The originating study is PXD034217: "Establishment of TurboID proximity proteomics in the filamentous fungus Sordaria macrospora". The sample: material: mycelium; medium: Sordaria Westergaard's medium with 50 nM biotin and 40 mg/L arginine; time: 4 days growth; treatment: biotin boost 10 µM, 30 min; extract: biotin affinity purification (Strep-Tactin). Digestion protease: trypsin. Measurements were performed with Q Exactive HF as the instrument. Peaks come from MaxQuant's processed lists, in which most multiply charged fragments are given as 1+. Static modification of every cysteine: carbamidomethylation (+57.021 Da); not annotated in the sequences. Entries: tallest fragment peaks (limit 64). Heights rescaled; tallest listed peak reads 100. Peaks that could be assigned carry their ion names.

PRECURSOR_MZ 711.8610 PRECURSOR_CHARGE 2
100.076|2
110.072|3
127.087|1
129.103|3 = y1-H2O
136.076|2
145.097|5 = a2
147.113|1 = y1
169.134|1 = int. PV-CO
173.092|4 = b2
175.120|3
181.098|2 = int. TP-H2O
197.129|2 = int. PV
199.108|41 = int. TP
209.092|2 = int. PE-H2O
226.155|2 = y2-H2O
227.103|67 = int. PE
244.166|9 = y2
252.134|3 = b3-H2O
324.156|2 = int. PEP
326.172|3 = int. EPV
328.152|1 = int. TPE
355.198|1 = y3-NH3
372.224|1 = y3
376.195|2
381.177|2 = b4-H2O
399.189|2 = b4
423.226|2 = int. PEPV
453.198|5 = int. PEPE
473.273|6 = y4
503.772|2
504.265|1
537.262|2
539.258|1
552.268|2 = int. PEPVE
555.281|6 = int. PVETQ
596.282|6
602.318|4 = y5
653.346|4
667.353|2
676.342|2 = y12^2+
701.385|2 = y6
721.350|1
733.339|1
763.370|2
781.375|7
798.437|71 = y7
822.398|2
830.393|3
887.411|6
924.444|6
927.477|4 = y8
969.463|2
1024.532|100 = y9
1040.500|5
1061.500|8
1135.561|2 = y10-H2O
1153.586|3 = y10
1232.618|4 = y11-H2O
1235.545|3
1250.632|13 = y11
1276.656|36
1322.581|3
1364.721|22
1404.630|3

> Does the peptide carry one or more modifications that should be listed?
No.

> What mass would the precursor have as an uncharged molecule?
Subtract 1.00728 from the m/z and multiply the result by 2: 1421.707 Da.

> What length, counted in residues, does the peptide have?
The peptide is 13 residues long.

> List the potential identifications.
1) ATPEPEPVETQPK (high, 99%)

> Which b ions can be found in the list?
b2 and b4.

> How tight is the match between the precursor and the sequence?
Calculated m/z 711.8592 implies an error of +2.5 ppm.

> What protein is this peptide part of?
General negative regulator of transcription subunit (SMACR_06280, A0A8S9A038), residues 443 to 455.